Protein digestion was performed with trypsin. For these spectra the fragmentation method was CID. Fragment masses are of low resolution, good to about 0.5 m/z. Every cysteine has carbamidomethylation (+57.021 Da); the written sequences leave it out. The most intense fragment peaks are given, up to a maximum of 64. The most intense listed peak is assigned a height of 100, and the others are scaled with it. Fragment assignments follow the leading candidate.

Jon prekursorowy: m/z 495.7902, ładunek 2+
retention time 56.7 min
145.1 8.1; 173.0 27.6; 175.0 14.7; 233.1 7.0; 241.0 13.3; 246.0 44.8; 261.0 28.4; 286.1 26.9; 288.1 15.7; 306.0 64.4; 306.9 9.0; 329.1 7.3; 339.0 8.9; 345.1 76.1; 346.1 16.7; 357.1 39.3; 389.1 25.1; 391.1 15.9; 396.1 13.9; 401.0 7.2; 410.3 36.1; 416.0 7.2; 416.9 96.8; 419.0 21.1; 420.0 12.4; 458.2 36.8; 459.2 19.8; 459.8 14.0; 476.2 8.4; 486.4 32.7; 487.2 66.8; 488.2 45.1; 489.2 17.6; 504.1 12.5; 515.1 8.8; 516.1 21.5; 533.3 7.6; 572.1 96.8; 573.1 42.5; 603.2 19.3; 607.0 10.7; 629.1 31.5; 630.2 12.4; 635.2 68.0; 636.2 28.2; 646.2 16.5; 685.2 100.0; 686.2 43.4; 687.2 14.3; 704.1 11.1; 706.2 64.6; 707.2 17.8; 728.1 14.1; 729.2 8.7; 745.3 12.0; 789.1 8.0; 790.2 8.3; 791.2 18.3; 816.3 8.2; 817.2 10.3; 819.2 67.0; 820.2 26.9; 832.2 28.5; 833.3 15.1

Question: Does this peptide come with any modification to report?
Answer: Nope.

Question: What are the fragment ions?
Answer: 175.0 is y1 | 246.0 is y2 | 345.1 is y3 | 458.2 is y4 | 572.1 is y5 | 685.2 is y6 | 416.9 is y7^2+ | 306.0 is b3 | 419.0 is b4 | 533.3 is b5 | 646.2 is b6 | 745.3 is b7 | 816.3 is b8 | 288.1 is b3-18 | 401.0 is b4-18 | 515.1 is b5-18 | 516.1 is b5-17 | 391.1 is a4 | 486.4 is prec-18^2+ | 573.1 is y5 isotope | 686.2 is y6 isotope

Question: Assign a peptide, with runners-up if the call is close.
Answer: TGFLNLVAR - confident, 99%

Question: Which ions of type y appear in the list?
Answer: y1, y2, y3, y4, y5, y6 and y7.

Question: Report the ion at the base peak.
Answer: It is y6 at m/z 685.2: the last 6 residues (LNLVAR), charge 1+.

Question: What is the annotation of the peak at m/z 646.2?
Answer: Ion b6 is the peak at m/z 646.2: the first 6 residues (TGFLNL), charge 1+.

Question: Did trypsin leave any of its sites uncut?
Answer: Missed sites: 0.